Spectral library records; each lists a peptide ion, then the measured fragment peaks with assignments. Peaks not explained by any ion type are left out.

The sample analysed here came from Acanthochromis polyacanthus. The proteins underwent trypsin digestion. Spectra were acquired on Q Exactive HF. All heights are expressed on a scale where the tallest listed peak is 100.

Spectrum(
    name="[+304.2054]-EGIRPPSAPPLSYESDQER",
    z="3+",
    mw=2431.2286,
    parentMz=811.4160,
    ms2=[(175.119, 100, "y1+"), (432.220, 89, "y3+"), (434.254, 50, "b1+"), (1223.568, 44, "y10+"), (1013.414, 29, "y8+"), (1112.627, 28, "b8+"), (136.076, 24, "imm(Y)"), (634.282, 24, "y5+"), (743.430, 22, "b4-NH3+"), (1320.596, 20, "y11+"), (305.211, 18, "whole tag"), (1084.634, 17, "a8+"), (660.803, 16, "y11++"), (760.453, 16, "b4+"), (102.055, 10, "imm(E)"), (112.087, 9, "imm(R-NH3)"), (101.071, 9, "imm(Q)"), (605.353, 7, "b9++"), (521.296, 7, "b7++"), (926.394, 7, "y7+"), (158.093, 6, "y1-NH3+"), (999.995, 6, "y18++"), (491.276, 6, "b2+"), (327.213, 5, "internal GIR")]
)
How sure: secure